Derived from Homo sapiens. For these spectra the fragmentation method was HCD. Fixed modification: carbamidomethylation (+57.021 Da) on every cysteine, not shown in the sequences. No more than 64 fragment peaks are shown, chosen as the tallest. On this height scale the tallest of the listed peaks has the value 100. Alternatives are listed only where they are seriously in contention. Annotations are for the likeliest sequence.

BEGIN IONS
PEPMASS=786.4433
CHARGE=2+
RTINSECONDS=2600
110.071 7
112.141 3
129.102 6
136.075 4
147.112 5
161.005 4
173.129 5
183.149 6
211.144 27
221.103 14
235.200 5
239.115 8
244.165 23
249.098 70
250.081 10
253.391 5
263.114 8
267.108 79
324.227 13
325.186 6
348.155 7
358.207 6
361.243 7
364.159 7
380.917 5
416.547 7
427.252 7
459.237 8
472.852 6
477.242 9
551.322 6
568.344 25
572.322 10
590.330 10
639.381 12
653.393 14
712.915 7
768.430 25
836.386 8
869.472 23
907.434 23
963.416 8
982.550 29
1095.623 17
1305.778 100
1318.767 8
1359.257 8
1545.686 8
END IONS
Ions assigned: y12 (1305.78) | b2 (267.11) | b2-18 (249.10) | y9 (982.55) | int(PI) (211.14) | y7 (768.43) | y5 (568.34) | y8 (869.47) | y2 (244.17) | y10 (1095.62) | y12^2 (653.39) | int(PIL) (324.23) | y6 (639.38) | b5-18 (572.32) | b5 (590.33) | b4 (477.24) | b4-18 (459.24) | a2 (239.12) | y13-18^2 (712.92) | immonium H (110.07) | b3 (364.16) | y1-18 (129.10) | y5-17 (551.32) | int(PLN) (325.19) | y3 (358.21) | int(PI-28) (183.15) | y1 (147.11)
Suggested sequence: EHPILLTEAPLNPK - very high
Theoretical neutral mass: 1570.8719 Da
Residues the ladder does not order: E1-H2, P10-L11